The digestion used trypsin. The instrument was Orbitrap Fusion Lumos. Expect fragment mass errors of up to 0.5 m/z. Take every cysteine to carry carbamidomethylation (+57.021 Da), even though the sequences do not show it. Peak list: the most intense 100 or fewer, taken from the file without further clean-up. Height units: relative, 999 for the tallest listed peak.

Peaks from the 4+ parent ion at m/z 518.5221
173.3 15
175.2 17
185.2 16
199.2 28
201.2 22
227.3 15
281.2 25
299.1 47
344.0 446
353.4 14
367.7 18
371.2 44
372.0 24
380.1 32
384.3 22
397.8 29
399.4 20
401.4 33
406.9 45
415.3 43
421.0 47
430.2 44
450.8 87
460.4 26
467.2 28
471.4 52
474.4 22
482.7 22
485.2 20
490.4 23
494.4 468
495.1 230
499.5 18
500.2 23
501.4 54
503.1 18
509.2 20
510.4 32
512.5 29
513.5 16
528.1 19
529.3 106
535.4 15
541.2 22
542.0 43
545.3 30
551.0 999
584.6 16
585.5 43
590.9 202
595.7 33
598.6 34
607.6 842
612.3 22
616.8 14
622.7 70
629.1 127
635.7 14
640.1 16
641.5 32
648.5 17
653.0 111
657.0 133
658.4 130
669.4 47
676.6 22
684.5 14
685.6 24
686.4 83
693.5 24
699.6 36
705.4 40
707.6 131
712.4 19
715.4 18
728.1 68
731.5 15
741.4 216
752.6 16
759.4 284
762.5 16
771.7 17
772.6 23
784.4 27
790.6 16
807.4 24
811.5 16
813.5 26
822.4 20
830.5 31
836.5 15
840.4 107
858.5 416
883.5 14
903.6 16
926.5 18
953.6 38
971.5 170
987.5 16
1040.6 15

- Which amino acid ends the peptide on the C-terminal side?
  R (arginine).

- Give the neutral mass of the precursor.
  2070.059 Da, calculated as (m/z − 1.00728) × 4.

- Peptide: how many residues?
  The peptide is 18 residues long.

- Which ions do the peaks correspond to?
  y3 at 460.4, y5 at 686.4, y5^2 at 344.0, y7^2 at 450.8, y8^2 at 494.4, y9^2 at 551.0, y10^2 at 607.6, y11^2 at 657.0, y12^2 at 707.6, b4 at 430.2, b5 at 529.3, b6 at 658.4, b7 at 759.4, b8 at 858.5, b9 at 971.5, b13^2 at 693.5, y5-NH3 at 669.4, y6-NH3 at 784.4, b7-H2O at 741.4, b8-H2O at 840.4, b9-H2O at 953.6

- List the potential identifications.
  KGDEVETVILSVDPERER, 99%

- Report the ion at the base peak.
  The ion at m/z 551.0 is y9^2, corresponding to the last 9 residues (LSVDPERER), charge 2+.

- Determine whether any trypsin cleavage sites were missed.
  Yes: after K1 and R16 (2 in all).